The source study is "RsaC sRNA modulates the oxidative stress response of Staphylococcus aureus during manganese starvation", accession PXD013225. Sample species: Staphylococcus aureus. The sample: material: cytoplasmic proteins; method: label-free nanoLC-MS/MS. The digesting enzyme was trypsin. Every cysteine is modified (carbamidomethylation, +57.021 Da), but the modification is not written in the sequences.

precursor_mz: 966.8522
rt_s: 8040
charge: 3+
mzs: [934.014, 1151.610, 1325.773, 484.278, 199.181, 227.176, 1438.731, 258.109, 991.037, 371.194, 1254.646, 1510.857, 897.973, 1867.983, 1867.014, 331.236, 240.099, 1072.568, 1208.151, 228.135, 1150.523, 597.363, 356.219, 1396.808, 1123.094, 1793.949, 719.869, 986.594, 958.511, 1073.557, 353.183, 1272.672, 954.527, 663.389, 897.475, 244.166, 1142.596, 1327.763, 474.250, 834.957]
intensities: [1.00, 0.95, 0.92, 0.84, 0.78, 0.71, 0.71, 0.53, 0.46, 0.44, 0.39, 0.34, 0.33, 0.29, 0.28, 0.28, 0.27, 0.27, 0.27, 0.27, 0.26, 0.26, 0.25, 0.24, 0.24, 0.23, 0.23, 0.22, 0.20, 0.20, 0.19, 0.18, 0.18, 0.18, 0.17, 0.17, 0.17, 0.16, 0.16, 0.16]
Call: IIEQIGTYNPTSANAPEIKVDEALALK, almost certain, 99%
Modifications: none
Calculated mass: 2897.5386 Da
Error: -1.3 ppm
Share of listed intensity explained: 71%
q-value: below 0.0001
Protein: Small ribosomal subunit protein bS16 (rpsP, P66439)
Residues: 33-59
Ions assigned:
  199.181 a2
  227.176 b2
  240.099 EQ-H2O internal
  258.109 EQ internal
  331.236 y3
  353.183 IEQ-H2O internal
  356.219 b3
  371.194 IEQ internal
  484.278 b4
  597.363 b5
  663.389 y12++
  834.957 y16++
  934.014 y18++
  986.594 y9
  991.037 y19++
  1072.568 y20++
  1123.094 y21++
  1142.596 y22-H2O++
  1151.610 y22++
  1208.151 y23++
  1325.773 y12
  1396.808 y13
  1510.857 y14
  1867.014 y18